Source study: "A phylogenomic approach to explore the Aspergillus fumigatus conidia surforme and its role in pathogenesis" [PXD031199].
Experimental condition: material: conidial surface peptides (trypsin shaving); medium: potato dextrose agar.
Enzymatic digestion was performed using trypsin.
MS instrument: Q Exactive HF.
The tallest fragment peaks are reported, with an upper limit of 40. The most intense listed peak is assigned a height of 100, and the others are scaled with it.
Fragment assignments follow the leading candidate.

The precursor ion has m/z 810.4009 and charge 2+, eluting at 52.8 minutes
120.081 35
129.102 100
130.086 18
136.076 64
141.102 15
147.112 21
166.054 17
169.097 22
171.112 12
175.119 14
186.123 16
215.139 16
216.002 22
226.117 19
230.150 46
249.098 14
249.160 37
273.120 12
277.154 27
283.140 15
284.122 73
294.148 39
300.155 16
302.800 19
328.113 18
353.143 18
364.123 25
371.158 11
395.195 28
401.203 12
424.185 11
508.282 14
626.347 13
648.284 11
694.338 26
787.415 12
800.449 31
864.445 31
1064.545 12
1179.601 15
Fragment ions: y1 at 166.054, y2 at 294.148, y3 at 395.195, y4 at 508.282, y6 at 694.338, y8 at 864.445, y10 at 1064.545, y11 at 1179.601, b3 at 273.120, y2-CH4SO at 230.150, y8-CH4SO at 800.449, b4-NH3 at 353.143, b5-NH3 at 424.185, int NPA at 283.140, int PAD at 284.122, int LGE at 300.155, int PADS at 371.158, int GELT at 401.203
Best match: ASNPADSLGLGELTKM(ox)
Reliability: 99%
Alternative assignments: none
Molecular formula: C67H114N18O26S
Precursor mass error: +0.0 ppm
Intensity explained: 44%
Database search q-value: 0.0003
Cleavage: one end was not made by the enzyme
Stretches of unproven order: A1-N3, P4-A5, S7-L8, G9-L10, G11-E12